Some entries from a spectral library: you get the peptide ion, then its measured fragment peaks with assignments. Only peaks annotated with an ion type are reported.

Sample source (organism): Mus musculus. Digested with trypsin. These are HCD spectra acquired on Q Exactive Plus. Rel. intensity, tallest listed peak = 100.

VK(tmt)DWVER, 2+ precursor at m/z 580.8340
158.0917 20 y_1-17
159.0912 30 Imm-W
175.1184 100 y_1
230.1695 99 intact tag
287.1336 14 y_2-17
457.3331 14 b_2
572.3591 79 b_3
589.3073 68 y_4
730.4416 13 a_4
758.4360 20 b_4
829.5083 9 a_5
857.5034 10 b_5
986.5366 10 b_6
How sure: highly likely, 90%

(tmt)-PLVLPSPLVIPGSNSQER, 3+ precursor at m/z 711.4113
101.0712 3 Imm-Q
155.0809 6 internal PG
157.0964 3 internal PS-28
158.0917 5 y_1-17
167.0809 18 internal PS-18
175.1183 18 y_1
183.1485 19 internal LP-28
185.0915 6 internal PS
211.1433 22 internal LP
230.1693 32 intact tag
242.1125 4 internal PGS
310.2111 8 internal VLP
356.1540 3 internal PGSN
367.2326 3 internal VIPG
395.2275 7 internal LPSP
412.3099 5 a_2
437.7029 22 y_8^2
440.3052 16 b_2
494.2968 3 internal PSPLV
511.3775 4 a_3
519.2496 4 y_4
539.3738 51 b_3
633.2915 3 y_5
652.4568 81 b_4
720.3232 7 y_6
777.3448 17 y_7
818.5297 39 b_6-18
836.5405 35 b_6
856.3891 5 y_8-18
857.3716 9 y_8-17
874.3975 100 y_8
987.4796 10 y_9
1018.6810 3 a_8
1046.6770 17 b_8
1086.5466 4 y_10
1145.7418 6 b_9
How sure: almost certain, 99%

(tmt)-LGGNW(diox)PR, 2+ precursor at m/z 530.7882
112.0867 12 Imm-R-17
158.0915 21 y_1-17
175.1181 35 y_1
229.0917 7 internal GGN
230.1690 100 intact tag
255.1437 50 y_2-17
272.1702 34 y_2
315.2576 24 a_1
343.2526 24 b_1
400.2740 9 b_2
447.1595 5 internal GGNW(diox)
457.2947 14 b_3
473.2118 87 y_3-17
543.3419 6 a_4
571.3369 27 b_4
718.3230 28 y_6
761.4109 20 a_5
789.4045 23 b_5
How sure: highly likely, 90%

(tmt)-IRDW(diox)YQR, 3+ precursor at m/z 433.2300
101.0710 9 Imm-Q
112.0869 25 Imm-R-17
136.0753 67 Imm-Y
158.0919 22 y_1-17
175.1183 96 y_1
230.1693 100 intact tag
250.1801 16 b_2^2
286.1498 29 y_2-17
303.1762 32 y_2
307.6935 25 b_3^2
315.2579 18 a_1
343.2528 26 b_1
416.7277 19 b_4^2
466.2393 37 y_3
482.3258 9 b_2-17
562.2849 10 b_6^2
597.3534 13 b_3-17
614.3799 22 b_3
667.2815 26 y_4-17
684.3073 12 y_4
799.3348 9 y_5
815.4200 9 b_4-17
938.4019 8 y_6-17
How sure: highly likely, 90%

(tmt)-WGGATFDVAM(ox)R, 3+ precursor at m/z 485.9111
120.0807 100 Imm-F
158.0912 7 y_1-17
175.1182 24 y_1
187.1072 8 internal DV-28
215.1019 4 internal DV
230.1695 42 intact tag
235.1075 4 internal FD-28
258.1553 7 y_2-64
263.1019 7 internal FD
322.1536 4 y_2
329.1922 27 y_3-64
388.2535 3 a_1
393.1902 17 y_3
416.2479 8 b_1
428.2604 33 y_4-64
473.2698 8 b_2
492.2582 11 y_4
502.2960 4 a_3
530.2910 33 b_3
543.2870 35 y_5-64
573.3331 21 a_4
601.3279 34 b_4
607.2842 11 y_5
674.3791 6 a_5
684.3645 15 b_5-18
690.3543 10 y_6-64
702.3748 14 b_5
964.4694 4 b_7
How sure: almost certain, 99%